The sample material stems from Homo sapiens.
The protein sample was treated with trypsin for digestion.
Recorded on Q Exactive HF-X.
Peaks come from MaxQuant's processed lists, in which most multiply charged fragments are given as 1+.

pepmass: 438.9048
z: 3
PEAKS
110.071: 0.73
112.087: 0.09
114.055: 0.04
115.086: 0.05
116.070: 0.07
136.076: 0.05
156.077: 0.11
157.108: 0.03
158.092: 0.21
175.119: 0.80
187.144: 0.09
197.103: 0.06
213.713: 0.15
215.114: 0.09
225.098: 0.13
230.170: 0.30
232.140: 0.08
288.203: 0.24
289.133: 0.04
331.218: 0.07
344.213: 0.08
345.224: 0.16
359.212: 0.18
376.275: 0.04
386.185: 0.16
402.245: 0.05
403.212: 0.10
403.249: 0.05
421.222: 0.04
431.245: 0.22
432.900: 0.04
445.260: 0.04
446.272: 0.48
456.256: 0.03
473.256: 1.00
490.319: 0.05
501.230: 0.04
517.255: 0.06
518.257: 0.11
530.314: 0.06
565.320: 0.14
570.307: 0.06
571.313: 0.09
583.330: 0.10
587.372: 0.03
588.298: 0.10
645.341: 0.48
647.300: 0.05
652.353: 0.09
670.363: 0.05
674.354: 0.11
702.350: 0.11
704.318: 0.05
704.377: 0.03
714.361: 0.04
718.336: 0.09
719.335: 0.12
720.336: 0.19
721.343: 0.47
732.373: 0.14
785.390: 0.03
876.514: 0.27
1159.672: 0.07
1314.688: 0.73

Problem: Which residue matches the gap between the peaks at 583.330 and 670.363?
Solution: Gap: 87.033 | Match: serine (S) | Residue mass: 87.032

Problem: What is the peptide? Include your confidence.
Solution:
1. [+229.1629]-NSVN[+0.9840]SHTIGR, probability 99%

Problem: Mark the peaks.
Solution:
* 175.12 = y1+
* 232.14 = y2+
* 345.22 = y3+
* 446.27 = y4+
* 583.33 = y5+
* 670.36 = y6+
* 785.39 = y7+
* 344.21 = b1+
* 431.25 = b2+
* 530.31 = b3+
* 645.34 = b4+
* 732.37 = b5+
* 157.11 = y1-H2O+
* 158.09 = y1-NH3+
* 215.11 = y2-NH3+
* 565.32 = y5-H2O+
* 652.35 = y6-H2O+
* 714.36 = b5-H2O+
* 403.25 = a2+
* 704.38 = a5+
* 432.90 = parent-H2O+++
* 1314.69 = parent+
* 197.10 = SH-CO internal
* 225.10 = SH internal
* 110.07 = imm H
* 112.09 = imm R-NH3
* 230.17 = cleaved tag

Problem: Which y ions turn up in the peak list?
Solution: y1, y2, y3, y4, y5, y6 and y7.

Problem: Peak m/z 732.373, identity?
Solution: m/z 732.373 is assigned as b5+, that is, the first 5 residues (NSVNS), charge 1+.